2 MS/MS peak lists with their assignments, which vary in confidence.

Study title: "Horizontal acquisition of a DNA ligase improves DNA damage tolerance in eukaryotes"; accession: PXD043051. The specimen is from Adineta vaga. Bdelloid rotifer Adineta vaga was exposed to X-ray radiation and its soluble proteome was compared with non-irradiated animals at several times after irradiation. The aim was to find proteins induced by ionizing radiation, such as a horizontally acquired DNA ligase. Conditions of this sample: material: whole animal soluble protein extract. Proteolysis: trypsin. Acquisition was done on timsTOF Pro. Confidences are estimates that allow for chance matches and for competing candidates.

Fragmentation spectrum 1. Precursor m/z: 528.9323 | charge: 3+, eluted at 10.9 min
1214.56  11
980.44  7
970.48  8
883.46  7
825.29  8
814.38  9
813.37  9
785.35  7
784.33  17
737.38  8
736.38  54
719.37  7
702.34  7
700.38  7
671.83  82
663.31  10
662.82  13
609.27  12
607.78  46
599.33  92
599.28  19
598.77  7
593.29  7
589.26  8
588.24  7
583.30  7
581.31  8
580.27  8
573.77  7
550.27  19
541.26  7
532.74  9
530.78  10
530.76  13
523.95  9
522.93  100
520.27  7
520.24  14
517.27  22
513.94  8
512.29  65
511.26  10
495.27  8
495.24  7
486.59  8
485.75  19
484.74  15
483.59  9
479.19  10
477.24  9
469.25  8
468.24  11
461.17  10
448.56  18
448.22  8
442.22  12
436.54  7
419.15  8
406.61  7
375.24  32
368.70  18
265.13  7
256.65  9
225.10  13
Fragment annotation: 375.24 -> y3, 512.29 -> y4, 256.65 -> y4^2, 599.33 -> y5, 736.38 -> y6, 368.70 -> y6^2, 883.46 -> y7, 970.48 -> y8, 485.75 -> y8^2, 550.27 -> y9^2, 671.83 -> y11^2, 448.22 -> y11^3, 702.34 -> b6, 495.27 -> y4-NH3, 581.31 -> y5-H2O, 719.37 -> y6-NH3, 477.24 -> y8-NH3^2, 541.26 -> y9-H2O^2, 662.82 -> y11-H2O^2, 663.31 -> y11-NH3^2, 468.24 -> b4-H2O, 522.93 -> prec-H2O^3, 225.10 -> internal HS
Possible identities: {"ELDKESFHSHVTR": "70%"}

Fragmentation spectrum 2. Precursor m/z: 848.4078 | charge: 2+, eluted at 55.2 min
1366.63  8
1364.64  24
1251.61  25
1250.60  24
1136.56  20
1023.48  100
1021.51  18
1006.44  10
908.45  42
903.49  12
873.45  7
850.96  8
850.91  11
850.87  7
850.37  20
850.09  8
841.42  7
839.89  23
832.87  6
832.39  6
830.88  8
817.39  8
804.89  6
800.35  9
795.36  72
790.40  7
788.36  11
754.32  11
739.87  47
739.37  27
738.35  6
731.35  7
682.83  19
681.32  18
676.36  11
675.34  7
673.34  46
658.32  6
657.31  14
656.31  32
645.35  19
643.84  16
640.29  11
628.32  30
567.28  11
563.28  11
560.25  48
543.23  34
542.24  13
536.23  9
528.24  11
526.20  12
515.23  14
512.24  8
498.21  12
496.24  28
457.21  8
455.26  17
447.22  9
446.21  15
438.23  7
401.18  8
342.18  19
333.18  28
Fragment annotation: 333.18 -> y3, 496.24 -> y4, 567.28 -> y5, 681.32 -> y6, 795.36 -> y7, 908.45 -> y8, 1023.48 -> y9, 512.24 -> y9^2, 1136.56 -> y10, 1250.60 -> y11, 1364.64 -> y12, 682.83 -> y12^2, 739.37 -> y13^2, 804.89 -> y14^2, 446.21 -> b4, 560.25 -> b5, 673.34 -> b6, 788.36 -> b7, 1006.44 -> y9-NH3, 542.24 -> b5-H2O, 543.23 -> b5-NH3, 656.31 -> b6-NH3, 839.89 -> prec-NH3^2, 342.18 -> internal LNN, 455.26 -> internal LNNI, 739.87 -> y13^2 iso1, 1251.61 -> y11 iso1
Possible identities: {"SMLNNIDINNAYADK": "75%"}